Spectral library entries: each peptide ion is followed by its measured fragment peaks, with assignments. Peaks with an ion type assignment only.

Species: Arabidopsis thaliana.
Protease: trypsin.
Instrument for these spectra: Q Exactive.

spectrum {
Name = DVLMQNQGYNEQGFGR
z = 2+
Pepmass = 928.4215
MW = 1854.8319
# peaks
175.118 9 = y1
187.107 34 = a2
215.102 41 = b2
217.136 7 = internal LM-CO
232.140 24 = y2
245.131 6 = internal LM
260.105 12 = internal MQ
328.185 72 = b3
373.189 7 = internal LMQ
379.207 8 = y3
436.229 37 = y4
459.226 14 = b4
564.288 24 = y5
690.300 13 = y12-H2O^2
693.327 16 = y6
699.311 6 = y12^2
701.328 8 = b6
756.314 11 = y13-NH3^2
764.833 10 = y13^2
807.372 43 = y7
812.357 12 = b7-NH3
829.383 7 = b7
919.913 9 = prec-NH3^2
970.431 20 = y8
1010.435 6 = y9-NH3
1027.454 98 = y9
1138.491 16 = y10-NH3
1155.512 40 = y10
1252.531 18 = y11-NH3
1269.555 100 = y11
1380.589 29 = y12-NH3
1397.614 64 = y12
1511.636 7 = y13-NH3
1528.657 42 = y13
}
Assignment confidence: 99%

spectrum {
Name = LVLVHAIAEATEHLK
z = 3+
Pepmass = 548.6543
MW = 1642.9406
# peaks
185.164 73 = a2
209.103 18 = internal HA
213.162 29 = b2
237.134 8 = internal VH
260.196 8 = y2
308.171 8 = internal VHA
322.186 8 = internal HAI
326.243 6 = b3
349.694 5 = y6^2
350.218 29 = internal LVH
397.256 13 = y3
421.254 30 = internal LVHA
526.299 9 = y4
601.318 13 = y11-H2O^2
610.324 100 = y11^2
627.343 23 = y5
633.407 14 = b6
659.859 22 = y12^2
698.383 30 = y6
707.391 9 = y13-H2O^2
716.400 74 = y13^2
746.492 6 = b7
765.932 37 = y14^2
817.522 9 = b8
827.423 22 = y7
898.460 50 = y8
1011.545 43 = y9
1082.580 46 = y10
1219.639 11 = y11
}
Assignment confidence: 99%

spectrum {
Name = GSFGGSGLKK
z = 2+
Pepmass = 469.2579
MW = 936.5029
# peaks
147.113 7 = y1
205.098 4 = internal FG
207.113 11 = internal SF-CO
235.108 3 = internal SF
274.118 9 = b3-H2O
275.207 10 = y2
323.698 4 = y7^2
349.150 3 = b4
397.231 51 = y8^2
440.749 8 = y9^2
445.318 4 = y4
460.250 14 = prec-H2O^2
532.344 3 = y5
589.368 23 = y6
628.379 5 = y7-H2O
646.387 100 = y7
793.456 26 = y8
}
Assignment confidence: 99%